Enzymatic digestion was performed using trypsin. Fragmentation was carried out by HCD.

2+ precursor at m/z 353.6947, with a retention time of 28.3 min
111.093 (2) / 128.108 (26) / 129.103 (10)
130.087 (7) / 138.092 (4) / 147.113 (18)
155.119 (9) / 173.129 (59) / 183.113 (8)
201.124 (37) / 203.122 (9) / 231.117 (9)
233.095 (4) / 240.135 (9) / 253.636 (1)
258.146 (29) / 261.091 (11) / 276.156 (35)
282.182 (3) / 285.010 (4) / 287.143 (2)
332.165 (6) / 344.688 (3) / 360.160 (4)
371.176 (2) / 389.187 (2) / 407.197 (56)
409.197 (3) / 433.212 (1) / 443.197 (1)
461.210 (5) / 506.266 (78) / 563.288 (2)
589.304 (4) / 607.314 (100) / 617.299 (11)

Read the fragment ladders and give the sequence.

The neutral mass is 705.375 Da for the 2+ precursor at m/z 353.6947.

y ladder as read from the C-terminus, with water plus a proton (19.018) as the base:
y1 147.113: +128.095 = K
y2 276.156: +129.043 = E
y3 407.197: +131.041 = M
y4 506.266: +99.069 = V
y5 607.314: +101.048 = T
Subtract the last y ion from the whole peptide (MH+): 99.07 = V

matched_peptide = VTVMEK; calculated_mass = 705.373 Da.

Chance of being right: 0.99
Peak assignments: y1-H2O at 129.103; y1-NH3 at 130.087; y1 at 147.113; a2 at 173.129; b2-H2O at 183.113; b2 at 201.124; int(VM-CO) at 203.122; int(VM) at 231.117; int(ME-CO) at 233.095; y4²⁺ at 253.636; y2-H2O at 258.146; int(ME) at 261.091; y2 at 276.156; b3-H2O at 282.182; int(TVM) at 332.165; parent-H2O²⁺ at 344.688; int(VME) at 360.160; y3-H2O at 389.187; y3 at 407.197; int(TVME) at 461.210; y4 at 506.266; y5-H2O at 589.304; y5 at 607.314